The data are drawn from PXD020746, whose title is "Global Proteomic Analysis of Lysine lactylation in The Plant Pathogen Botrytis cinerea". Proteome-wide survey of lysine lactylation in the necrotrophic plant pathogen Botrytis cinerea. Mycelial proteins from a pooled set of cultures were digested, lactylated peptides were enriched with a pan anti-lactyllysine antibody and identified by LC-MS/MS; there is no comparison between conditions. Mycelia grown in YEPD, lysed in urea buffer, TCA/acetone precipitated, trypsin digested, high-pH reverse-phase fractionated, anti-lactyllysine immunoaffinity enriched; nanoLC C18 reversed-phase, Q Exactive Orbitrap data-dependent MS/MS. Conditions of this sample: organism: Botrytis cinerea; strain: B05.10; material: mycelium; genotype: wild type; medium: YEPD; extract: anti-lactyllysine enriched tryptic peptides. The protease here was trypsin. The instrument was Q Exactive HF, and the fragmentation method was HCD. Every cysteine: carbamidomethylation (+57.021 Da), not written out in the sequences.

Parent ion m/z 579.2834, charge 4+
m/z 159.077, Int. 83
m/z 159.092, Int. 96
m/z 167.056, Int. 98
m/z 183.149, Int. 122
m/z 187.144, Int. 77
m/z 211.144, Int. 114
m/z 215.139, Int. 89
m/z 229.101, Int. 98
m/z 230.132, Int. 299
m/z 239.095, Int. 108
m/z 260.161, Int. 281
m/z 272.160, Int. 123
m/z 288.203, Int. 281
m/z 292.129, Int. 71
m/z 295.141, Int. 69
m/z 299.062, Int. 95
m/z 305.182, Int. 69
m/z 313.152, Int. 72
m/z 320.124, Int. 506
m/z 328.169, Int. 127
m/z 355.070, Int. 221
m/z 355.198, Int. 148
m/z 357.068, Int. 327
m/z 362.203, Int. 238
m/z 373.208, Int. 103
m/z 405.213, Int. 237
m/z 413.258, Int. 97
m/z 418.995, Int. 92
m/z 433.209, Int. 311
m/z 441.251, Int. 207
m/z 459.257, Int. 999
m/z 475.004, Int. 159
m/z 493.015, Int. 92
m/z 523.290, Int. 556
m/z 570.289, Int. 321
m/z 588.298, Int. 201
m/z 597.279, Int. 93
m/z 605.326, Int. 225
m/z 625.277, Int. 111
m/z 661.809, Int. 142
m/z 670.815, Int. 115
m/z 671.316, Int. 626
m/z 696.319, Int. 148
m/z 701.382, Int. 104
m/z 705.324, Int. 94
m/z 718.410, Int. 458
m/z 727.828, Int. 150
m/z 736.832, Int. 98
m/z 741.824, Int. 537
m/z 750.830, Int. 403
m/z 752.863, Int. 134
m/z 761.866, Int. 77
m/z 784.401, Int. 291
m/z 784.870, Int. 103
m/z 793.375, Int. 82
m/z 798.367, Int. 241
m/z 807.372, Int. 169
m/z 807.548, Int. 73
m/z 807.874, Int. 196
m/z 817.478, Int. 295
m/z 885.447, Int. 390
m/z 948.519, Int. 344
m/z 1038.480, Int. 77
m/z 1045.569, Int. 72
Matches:
- EMRPEWNIHFCIIEPGGTK [high, 90%]
Chemical formula: C103H156N28O29S2; Theoretical neutral mass: 2313.1034 Da; Precursor mass error: +0.5 ppm; Share of listed intensity explained: 36%; Measured neutral mass: 2313.104 Da; Order not shown by the fragments: E1-H9, G17-K19
Ions assigned: 459.257 is y5, 741.824 is b11-H2O^2+, 750.830 is b11^2+, 570.289 is y6-H2O, 230.132 is y5^2+, 798.367 is b12-H2O^2+, 362.203 is y4, 441.251 is y5-H2O, 588.298 is y6, 807.874 is b12^2+ 13C, 807.372 is b12^2+, 661.809 is b10-H2O^2+, 670.815 is b10^2+, 625.277 is b5-H2O, 701.382 is y7, 159.092 is W immonium, 597.279 is b9^2+, 1038.480 is b8-H2O, 313.152 is internal-PGGT, 305.182 is y3
Probably mixed in: LPMVITTDLR (2+, m/z 579.83): 211.144 is b2, 288.203 is y2, 605.326 is y5, 718.410 is y6, 817.478 is y7, 948.519 is y8, 1045.569 is y9